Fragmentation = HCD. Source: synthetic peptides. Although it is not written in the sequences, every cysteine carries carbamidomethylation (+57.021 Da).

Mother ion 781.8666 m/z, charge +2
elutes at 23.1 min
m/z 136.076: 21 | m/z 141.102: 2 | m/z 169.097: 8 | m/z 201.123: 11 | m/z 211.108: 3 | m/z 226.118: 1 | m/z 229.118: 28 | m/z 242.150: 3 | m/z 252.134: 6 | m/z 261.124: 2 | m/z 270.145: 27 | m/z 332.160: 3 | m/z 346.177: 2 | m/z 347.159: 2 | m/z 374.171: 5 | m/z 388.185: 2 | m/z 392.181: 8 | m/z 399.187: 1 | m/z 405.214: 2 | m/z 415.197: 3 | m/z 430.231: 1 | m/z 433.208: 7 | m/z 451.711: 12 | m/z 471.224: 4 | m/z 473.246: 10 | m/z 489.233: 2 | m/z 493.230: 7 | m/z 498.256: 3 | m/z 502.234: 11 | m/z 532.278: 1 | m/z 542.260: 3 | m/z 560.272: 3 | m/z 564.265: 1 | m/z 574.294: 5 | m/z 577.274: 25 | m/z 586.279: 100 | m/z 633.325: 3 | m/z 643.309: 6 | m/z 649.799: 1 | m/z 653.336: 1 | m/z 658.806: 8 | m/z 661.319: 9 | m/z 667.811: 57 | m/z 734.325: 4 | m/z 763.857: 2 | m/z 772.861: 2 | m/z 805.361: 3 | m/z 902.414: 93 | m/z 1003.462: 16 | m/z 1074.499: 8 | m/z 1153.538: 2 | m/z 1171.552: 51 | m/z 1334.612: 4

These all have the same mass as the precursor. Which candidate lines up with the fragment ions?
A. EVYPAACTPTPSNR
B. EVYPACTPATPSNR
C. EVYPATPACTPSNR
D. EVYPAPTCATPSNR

(C)
Match counts for b and y ions: 13 for A, 13 for B, 18 for C and 14 for D.

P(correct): 99%
Marked peaks:
- 473.246: y4
- 574.294: y5
- 734.325: y6
- 805.361: y7
- 902.414: y8
- 451.711: y8++
- 1003.462: y9
- 502.234: y9++
- 1074.499: y10
- 1171.552: y11
- 586.279: y11++
- 1334.612: y12
- 667.811: y12++
- 229.118: b2
- 392.181: b3
- 489.233: b4
- 560.272: b5
- 661.319: b6
- 493.230: y9-H2O++
- 1153.538: y11-H2O
- 577.274: y11-H2O++
- 658.806: y12-H2O++
- 211.108: b2-H2O
- 374.171: b3-H2O
- 471.224: b4-H2O
- 542.260: b5-H2O
- 643.309: b6-H2O
- 201.123: a2
- 532.278: a5
- 633.325: a6
- 772.861: precursor-H2O++
- 141.102: int. PA-CO
- 169.097: int. PA
- 252.134: int. PAT-H2O
- 261.124: int. YP
- 270.145: int. PAT
- 332.160: int. YPA
- 433.208: int. YPAT
- 136.076: imm Y